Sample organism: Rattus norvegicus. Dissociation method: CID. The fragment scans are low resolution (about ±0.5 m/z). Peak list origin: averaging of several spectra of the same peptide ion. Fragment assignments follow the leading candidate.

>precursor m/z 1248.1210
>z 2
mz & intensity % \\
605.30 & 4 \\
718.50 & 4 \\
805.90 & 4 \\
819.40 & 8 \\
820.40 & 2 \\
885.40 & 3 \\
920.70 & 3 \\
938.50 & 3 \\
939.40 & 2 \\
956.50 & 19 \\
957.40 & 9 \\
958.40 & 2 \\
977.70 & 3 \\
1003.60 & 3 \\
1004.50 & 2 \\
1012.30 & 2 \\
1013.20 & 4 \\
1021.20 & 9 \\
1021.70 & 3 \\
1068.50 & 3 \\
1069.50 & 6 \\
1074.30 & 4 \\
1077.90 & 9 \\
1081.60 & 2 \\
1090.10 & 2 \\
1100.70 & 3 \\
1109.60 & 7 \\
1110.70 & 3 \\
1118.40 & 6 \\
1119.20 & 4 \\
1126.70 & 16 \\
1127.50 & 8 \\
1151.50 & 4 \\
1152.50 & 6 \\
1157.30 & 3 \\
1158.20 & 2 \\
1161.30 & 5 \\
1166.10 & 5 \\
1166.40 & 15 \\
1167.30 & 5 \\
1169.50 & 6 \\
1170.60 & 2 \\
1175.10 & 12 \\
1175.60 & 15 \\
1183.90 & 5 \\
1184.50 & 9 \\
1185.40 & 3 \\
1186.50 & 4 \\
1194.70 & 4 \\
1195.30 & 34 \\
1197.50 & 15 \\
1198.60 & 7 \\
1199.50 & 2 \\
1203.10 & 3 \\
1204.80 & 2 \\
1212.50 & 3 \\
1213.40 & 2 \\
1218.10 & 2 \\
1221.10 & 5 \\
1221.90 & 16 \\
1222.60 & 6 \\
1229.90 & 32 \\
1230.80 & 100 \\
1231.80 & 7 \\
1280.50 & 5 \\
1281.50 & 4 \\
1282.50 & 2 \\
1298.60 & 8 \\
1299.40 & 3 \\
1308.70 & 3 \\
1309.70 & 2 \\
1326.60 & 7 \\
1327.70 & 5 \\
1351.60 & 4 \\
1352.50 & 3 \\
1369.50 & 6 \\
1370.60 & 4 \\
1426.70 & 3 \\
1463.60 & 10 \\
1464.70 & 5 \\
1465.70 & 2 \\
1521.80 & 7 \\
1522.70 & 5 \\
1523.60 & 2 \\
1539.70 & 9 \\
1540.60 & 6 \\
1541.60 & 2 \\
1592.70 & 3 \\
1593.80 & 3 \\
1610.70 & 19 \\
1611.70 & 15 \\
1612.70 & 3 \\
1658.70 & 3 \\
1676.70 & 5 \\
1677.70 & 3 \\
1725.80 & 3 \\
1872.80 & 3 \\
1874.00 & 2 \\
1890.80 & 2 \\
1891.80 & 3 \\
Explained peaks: 1610.70 (y_14) | 956.50 (y_8) | 1126.70 (y_10) | 1197.50 (y_11) | 1611.70 (y_14 iso1) | 1463.60 (y_13) | 1077.90 (y_19²⁺) | 1539.70 (b_14) | 1021.20 (y_18²⁺) | 957.40 (y_8 iso1) | 1298.60 (b_11) | 1127.50 (y_10 iso1) | 819.40 (y_7) | 1198.60 (y_11 iso1) | 1326.60 (y_12) | 1069.50 (y_9) | 1152.50 (b_10-NH3) | 1540.60 (b_14 iso1) | 1169.50 (b_10) | 1369.50 (b_12) | 1280.50 (b_11-H2O) | 1464.70 (y_13 iso1) | 1676.70 (b_15) | 1327.70 (y_12 iso1) | 1351.60 (b_12-H2O) | 805.90 (y_14²⁺) | 1151.50 (b_10-H2O) | 605.30 (y_5) | 1370.60 (b_12 iso1) | 718.50 (y_6) | 1658.70 (b_15-H2O) | 938.50 (y_8-H2O) | 1725.80 (y_15) | 1891.80 (b_17 iso1) | 1299.40 (b_11 iso1) | 1677.70 (b_15 iso1) | 885.40 (b_8) | 1872.80 (b_17-H2O) | 1308.70 (y_12-H2O) | 1426.70 (b_13) | 1592.70 (y_14-H2O) | 1890.80 (b_17) | 1170.60 (b_10 iso1) | 820.40 (y_7 iso1)
Sequence: ELVLSNNDFHEAGIHTLC[+57.0215]QGLK
Probability correct: 0.99
Not ruled out: none
Chemical formula: C108H171N31O35S | Bond coverage: 13 of 21 | From protein: Ribonuclease inhibitor (Rnh1, P29315) | Species: Rattus norvegicus | Residues whose order the peaks leave open: E1-V3, S5-N7, C18-K22